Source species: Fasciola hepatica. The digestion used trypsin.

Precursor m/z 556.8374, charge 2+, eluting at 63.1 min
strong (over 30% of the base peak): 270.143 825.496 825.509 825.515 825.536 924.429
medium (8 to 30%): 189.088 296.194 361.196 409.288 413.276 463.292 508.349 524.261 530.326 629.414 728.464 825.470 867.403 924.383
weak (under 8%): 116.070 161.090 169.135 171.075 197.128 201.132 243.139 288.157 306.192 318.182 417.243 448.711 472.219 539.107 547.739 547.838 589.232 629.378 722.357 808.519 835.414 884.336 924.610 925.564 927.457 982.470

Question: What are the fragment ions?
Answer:
318.182 y3
417.243 y4
530.326 y5
728.464 y7
825.515 y8
189.088 b2
288.157 b3
171.075 b2-18
270.143 b3-18
161.090 a2
547.838 p-18^2+
296.194 int. VPV
508.349 int. PVVLV

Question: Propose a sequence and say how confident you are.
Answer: STVPVVLVGNK
Confidence: firm, 99%
Other contenders: none in contention

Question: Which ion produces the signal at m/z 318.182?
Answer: The peak at m/z 318.182 is y3: the last 3 residues (GNK), charge 1+.

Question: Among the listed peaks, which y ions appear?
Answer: y3, y4, y5, y7 and y8.

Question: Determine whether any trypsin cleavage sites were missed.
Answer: No site was missed.